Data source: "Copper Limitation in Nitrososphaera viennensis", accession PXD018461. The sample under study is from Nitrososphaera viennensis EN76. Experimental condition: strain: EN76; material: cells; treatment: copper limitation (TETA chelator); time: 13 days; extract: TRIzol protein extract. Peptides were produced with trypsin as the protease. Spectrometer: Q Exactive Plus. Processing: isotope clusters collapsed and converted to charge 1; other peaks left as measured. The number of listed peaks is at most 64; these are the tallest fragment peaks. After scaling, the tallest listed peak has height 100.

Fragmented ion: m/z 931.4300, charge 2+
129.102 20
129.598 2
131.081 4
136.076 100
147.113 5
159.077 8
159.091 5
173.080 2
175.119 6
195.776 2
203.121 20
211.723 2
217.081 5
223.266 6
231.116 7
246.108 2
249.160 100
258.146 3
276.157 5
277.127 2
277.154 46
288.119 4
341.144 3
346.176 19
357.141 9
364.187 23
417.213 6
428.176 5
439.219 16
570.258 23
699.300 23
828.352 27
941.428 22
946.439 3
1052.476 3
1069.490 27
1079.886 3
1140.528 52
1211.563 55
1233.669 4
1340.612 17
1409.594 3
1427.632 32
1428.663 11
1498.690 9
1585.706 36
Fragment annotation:
147.113 → y1
276.157 → y2
439.219 → y3
570.258 → y4
699.300 → y5
828.352 → y6
941.428 → y7
1069.490 → y8
1140.528 → y9
1211.563 → y10
1340.612 → y11
1427.632 → y12
1498.690 → y13
1585.706 → y14
277.154 → b2
364.187 → b3
129.102 → y1-H2O
258.146 → y2-H2O
1052.476 → y8-NH3
346.176 → b3-H2O
417.213 → b4-H2O
249.160 → a2
131.081 → SA-CO internal
159.077 → SA internal
217.081 → SE internal
246.108 → SAS internal
288.119 → ASE internal
136.076 → Y immonium
Interpretation: YLSASEAAQLEEMYEK - 99%
Mods: none
Elemental formula: C81H124N18O30S
Matched intensity: 88%
Bond coverage: 14 of 15
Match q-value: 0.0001
Organism: Nitrososphaera viennensis
Observed mass: 1860.845 Da
Order not shown by the fragments: Y1-L2